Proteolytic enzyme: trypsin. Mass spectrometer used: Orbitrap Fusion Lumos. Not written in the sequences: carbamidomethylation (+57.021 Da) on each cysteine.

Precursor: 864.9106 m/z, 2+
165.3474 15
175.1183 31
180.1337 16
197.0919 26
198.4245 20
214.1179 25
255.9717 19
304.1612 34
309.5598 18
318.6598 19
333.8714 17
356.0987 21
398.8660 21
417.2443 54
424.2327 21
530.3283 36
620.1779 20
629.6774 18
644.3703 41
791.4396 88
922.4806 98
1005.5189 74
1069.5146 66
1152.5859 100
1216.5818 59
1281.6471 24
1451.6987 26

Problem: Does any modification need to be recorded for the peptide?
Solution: Yes, modified as follows: oxidation on M7.

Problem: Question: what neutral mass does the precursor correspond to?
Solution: The m/z less the proton mass (1.00728), all multiplied by 2, is 1727.807 Da.

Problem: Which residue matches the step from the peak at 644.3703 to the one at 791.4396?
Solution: A residue mass of 147.0684, that of phenylalanine (F), matches the observed gap of 147.0693.

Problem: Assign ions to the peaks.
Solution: y1 175.1183, b2-NH3 197.0919, b2 214.1179, y2 304.1612, y3 417.2443, y4 530.3283, y5 644.3703, y6 791.4396, y7 922.4806, y8-CH4SO 1005.5189, y8 1069.5146, y9-CH4SO 1152.5859, y9 1216.5818, y12-CH4SO 1451.6987

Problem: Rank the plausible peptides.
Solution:
- VNGNQFM[Oxidation]MFNIIER | 98%